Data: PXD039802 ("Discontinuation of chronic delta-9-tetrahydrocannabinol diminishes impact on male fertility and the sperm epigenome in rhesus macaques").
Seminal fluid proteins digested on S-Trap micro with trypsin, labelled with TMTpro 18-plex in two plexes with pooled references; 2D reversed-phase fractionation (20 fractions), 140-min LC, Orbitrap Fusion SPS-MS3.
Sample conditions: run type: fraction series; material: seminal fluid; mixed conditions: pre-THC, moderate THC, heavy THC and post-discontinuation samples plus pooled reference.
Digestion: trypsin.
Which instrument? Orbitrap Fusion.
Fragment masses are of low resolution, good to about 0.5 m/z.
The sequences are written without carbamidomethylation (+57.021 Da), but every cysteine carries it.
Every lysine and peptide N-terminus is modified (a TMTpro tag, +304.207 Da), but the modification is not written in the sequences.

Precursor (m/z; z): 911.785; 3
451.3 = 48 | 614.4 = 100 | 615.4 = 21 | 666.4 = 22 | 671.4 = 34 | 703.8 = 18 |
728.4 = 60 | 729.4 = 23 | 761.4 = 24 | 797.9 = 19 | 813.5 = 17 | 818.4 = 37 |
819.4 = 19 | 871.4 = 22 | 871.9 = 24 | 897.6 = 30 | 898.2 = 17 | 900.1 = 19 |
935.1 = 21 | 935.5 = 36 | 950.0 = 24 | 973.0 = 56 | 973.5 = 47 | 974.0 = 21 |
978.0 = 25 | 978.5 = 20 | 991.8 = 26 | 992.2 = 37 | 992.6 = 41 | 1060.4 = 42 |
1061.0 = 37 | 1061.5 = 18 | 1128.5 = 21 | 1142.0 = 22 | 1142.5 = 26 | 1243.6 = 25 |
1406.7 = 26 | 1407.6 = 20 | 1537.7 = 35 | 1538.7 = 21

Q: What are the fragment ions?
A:
451.3  y1
614.4  y2
761.4  y3
818.4  y4
992.6  y6
666.4  b3
813.5  b4
1128.5  b7
1243.6  b8
1406.7  b9
703.8  b9^2
1537.7  b10
797.9  b11^2
871.4  b12^2
1060.4  b16^2
1142.5  b17^2
978.0  b15-18^2
615.4  y2 isotope
819.4  y4 isotope
1407.6  b9 isotope
1538.7  b10 isotope

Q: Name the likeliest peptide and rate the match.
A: TFIFSDLDYMGM(+15.99)SSGFYK - 98%

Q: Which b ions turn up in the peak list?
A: b3, b4, b7, b8, b9, b10, b11, b12, b16 and b17.

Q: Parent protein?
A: Tryptophan--tRNA ligase, cytoplasmic (WARS1, F6QVM3), residues 236 to 253 (not unique: other genes encoding it, 2).

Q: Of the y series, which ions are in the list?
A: y1, y2, y3, y4 and y6.

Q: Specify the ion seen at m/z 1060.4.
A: The peak at m/z 1060.4 is the ion b16^2, which here means the first 16 residues (TFIFSDLDYMGMSSGF), charge 2+.